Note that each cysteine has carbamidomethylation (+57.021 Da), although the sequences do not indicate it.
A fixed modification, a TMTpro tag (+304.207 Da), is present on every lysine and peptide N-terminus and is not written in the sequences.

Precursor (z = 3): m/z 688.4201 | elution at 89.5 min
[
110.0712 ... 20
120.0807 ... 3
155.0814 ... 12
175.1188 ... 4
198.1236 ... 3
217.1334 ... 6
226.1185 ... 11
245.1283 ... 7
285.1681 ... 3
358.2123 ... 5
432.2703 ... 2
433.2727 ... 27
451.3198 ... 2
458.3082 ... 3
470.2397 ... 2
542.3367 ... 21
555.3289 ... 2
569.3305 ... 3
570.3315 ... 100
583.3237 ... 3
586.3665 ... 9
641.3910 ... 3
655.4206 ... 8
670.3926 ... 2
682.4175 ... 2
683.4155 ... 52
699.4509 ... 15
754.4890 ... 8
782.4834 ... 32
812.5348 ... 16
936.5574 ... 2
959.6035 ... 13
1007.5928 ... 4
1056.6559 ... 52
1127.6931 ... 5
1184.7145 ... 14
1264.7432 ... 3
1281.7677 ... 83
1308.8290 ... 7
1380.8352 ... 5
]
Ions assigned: y1 (175.1188) | y4 (458.3082) | y5 (586.3665) | y6 (699.4509) | y7 (812.5348) | y8 (959.6035) | y9 (1056.6559) | y10 (1127.6931) | y11 (1184.7145) | y12 (1281.7677) | y12(2+) (641.3910) | y13 (1380.8352) | b1 (433.2727) | b2 (570.3315) | b3 (683.4155) | b4 (782.4834) | b6 (936.5574) | b7 (1007.5928) | y12-17 (1264.7432) | a2 (542.3367) | a3 (655.4206) | a4 (754.4890) | precursor-18(3+) (682.4175) | int(PG) (155.0814) | int(PF-28) (217.1334) | int(PGA) (226.1185) | int(PF) (245.1283) | int(PFL) (358.2123) | int(PGAPF) (470.2397) | int(PGAPFL) (583.3237) | int(PFLLQA) (670.3926) | immonium H (110.0712) | immonium F (120.0807)
Hits:
* QHLVPGAPFLLQALVR	almost certain, 99%
Calculated mass: 2062.2376 Da
Intensity explained: 96%
Cleavages seen: 13 of 15
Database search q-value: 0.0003
Neutral mass: 2062.238 Da

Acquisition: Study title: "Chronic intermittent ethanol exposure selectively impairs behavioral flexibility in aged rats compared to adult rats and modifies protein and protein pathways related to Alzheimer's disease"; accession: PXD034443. The analysed material came from Rattus norvegicus. Conditions of this sample: material: hippocampus; time: aged (70 weeks old at start); tmt mix: ethanol gavage and water gavage rats; fraction: 2. The protein sample was treated with trypsin for digestion. These spectra were measured on Q Exactive HF.